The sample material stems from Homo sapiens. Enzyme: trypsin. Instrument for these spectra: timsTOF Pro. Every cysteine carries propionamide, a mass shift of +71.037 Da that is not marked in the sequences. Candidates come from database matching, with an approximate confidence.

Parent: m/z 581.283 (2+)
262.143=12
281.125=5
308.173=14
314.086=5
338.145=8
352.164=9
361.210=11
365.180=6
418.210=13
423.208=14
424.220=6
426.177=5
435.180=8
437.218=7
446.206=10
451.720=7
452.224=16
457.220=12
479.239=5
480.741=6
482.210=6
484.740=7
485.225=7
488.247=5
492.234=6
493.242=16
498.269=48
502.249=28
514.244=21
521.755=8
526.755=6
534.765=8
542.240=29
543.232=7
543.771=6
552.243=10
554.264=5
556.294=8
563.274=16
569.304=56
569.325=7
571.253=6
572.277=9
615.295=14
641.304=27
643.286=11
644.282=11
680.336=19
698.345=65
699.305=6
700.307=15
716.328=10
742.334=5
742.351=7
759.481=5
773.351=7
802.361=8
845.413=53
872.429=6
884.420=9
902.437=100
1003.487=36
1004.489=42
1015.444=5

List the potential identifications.
GTTGFEAHVDK
ID confidence: 0.99
Competing matches: -

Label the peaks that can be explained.
y8+ (902.437); y6+ (698.345); y5+ (569.304); y7+ (845.413); y4+ (498.269); y9+ 13C (1004.489); y9+ (1003.487); y9++ (502.249); y6-H2O+ (680.336); y9-H2O++ (493.242); y7++ (423.208); int. AHV (308.173); y2+ (262.143); y3+ (361.210); b5-H2O+ (446.206); int. HVD (352.164); p-H2O++ (572.277); y8-H2O+ (884.420); int. EAH (338.145); y8++ (451.720); int. EAHV (437.218); y10-H2O++ (543.771); b10+ (1015.444)

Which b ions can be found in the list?
b10.

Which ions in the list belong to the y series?
y2, y3, y4, y5, y6, y7, y8 and y9.

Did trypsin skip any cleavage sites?
No.